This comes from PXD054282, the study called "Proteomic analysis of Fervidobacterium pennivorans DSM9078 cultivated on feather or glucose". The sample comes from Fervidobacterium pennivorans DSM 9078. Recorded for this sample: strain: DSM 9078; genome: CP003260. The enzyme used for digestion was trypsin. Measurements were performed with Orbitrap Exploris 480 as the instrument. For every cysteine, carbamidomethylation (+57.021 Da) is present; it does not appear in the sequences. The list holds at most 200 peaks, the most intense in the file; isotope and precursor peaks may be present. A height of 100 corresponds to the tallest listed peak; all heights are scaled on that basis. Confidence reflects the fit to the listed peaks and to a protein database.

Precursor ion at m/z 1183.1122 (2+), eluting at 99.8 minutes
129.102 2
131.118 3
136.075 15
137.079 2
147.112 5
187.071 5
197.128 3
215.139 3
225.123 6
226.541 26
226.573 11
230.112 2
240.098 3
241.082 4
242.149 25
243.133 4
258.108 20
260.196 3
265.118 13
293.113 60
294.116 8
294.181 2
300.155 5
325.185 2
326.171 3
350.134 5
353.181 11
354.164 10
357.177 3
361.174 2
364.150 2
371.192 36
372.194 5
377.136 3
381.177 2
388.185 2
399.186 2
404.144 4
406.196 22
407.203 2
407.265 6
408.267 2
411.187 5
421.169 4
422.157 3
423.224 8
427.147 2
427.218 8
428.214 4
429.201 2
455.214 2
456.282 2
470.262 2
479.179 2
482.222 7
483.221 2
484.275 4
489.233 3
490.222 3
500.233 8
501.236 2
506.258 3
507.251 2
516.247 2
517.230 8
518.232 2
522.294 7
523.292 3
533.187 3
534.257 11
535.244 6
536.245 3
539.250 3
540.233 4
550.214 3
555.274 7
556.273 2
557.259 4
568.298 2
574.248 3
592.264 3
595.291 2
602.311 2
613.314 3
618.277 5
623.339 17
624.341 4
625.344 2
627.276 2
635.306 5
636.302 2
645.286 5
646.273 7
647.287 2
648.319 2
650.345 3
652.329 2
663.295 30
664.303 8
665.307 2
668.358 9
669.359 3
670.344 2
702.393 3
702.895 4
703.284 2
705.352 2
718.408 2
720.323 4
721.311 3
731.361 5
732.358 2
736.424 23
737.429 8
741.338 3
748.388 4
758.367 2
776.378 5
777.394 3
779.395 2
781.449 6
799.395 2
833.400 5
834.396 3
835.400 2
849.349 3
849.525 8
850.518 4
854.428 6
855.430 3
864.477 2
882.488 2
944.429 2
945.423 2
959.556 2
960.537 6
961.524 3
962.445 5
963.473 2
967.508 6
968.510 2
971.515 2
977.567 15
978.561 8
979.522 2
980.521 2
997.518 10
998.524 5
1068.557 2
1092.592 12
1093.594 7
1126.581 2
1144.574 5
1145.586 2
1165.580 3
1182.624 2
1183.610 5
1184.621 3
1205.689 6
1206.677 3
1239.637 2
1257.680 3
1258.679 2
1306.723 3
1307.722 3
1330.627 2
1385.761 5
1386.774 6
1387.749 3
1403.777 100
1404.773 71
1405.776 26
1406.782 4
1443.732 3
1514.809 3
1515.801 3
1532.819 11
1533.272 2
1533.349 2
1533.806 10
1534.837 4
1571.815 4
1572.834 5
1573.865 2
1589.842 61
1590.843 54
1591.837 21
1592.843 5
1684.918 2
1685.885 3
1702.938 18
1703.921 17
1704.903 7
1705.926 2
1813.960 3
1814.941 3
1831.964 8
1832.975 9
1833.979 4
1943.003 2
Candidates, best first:
1) YELQEIGEPTLDQILTDFLK	99%
Monoisotopic mass: 2364.2101 Da
Share of listed intensity explained: 72%
Bonds covered: 16 of 19
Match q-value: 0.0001
Source protein: GTPase (Ferpe_0985, H9UC52)
Organism: Fervidobacterium pennivorans
Measured neutral mass: 2364.210 Da
Order not fixed by the main ion series: Y1-E2, T10-L11, Q13-I14
Annotated peaks: 147.112 y1 +K, 260.196 y2 +L, 407.265 y3 +F, 522.294 y4 +D, 623.339 y5 +T, 736.424 y6 +L, 977.567 y8 +QI, 1092.592 y9 +D, 1306.723 y11 +TL, 1403.777 y12 +P, 702.393 y12^2, 1532.819 y13 +E, 1589.842 y14 +G, 1702.938 y15 +I, 1831.964 y16 +E, 293.113 b2 +YE, 406.196 b3 +L, 534.257 b4 +Q, 663.295 b5 +E, 776.378 b6 +I, 833.400 b7 +G, 962.445 b8 +E, 129.102 y1-H2O, 718.408 y6-H2O, 959.556 y8-H2O, 960.537 y8-NH3, 1385.761 y12-H2O, 1514.809 y13-H2O, 1515.801 y13-NH3, 1571.815 y14-H2O, 1684.918 y15-H2O, 1685.885 y15-NH3, 1813.960 y16-H2O, 1814.941 y16-NH3, 1943.003 y17-NH3, 971.515 y17-H2O^2, 388.185 b3-H2O, 516.247 b4-H2O, 517.230 b4-NH3, 645.286 b5-H2O, 646.273 b5-NH3, 758.367 b6-H2O, 944.429 b8-H2O, 945.423 b8-NH3, 265.118 a2, 506.258 a4, 635.306 a5, 748.388 a6, 187.071 internal GE, 197.128 internal TL-H2O, 215.139 internal TL, 225.123 internal EL-H2O, 230.112 internal QE-CO, 240.098 internal QE-H2O, 242.149 internal LQ, 243.133 internal EL, 258.108 internal QE, 300.155 internal EIG, 353.181 internal ELQ-H2O, 357.177 internal LDQ, 364.150 internal TDF, 371.192 internal ELQ, 427.218 internal PTLD, 428.214 internal QEIG, 456.282 internal QILT, 470.262 internal LDQI, 484.275 internal LQEI, 500.233 internal ELQE, 555.274 internal PTLDQ, 668.358 internal PTLDQI, 136.075 imm Y, 137.079 imm Y+i, 294.116 b2+i, 372.194 internal ELQ+i, 407.203 b3+i, 408.267 y3+i, 501.236 internal ELQE+i, 518.232 b4-NH3+i, 556.273 internal PTLDQ+i, 624.341 y5+i, 625.344 y5+2i, 664.303 b5+i, 665.307 b5+2i, 669.359 internal PTLDQI+i, 702.895 y12^2+i, 737.429 y6+i, 834.396 b7+i, 835.400 b7+2i, 1093.594 y9+i, 1307.722 y11+i, 1386.774 y12-H2O+i, 1404.773 y12+i, 1405.776 y12+2i, 1406.782 y12+3i, 1590.843 y14+i, 1591.837 y14+2i, 1592.843 y14+3i, 1832.975 y16+i, 1833.979 y16+2i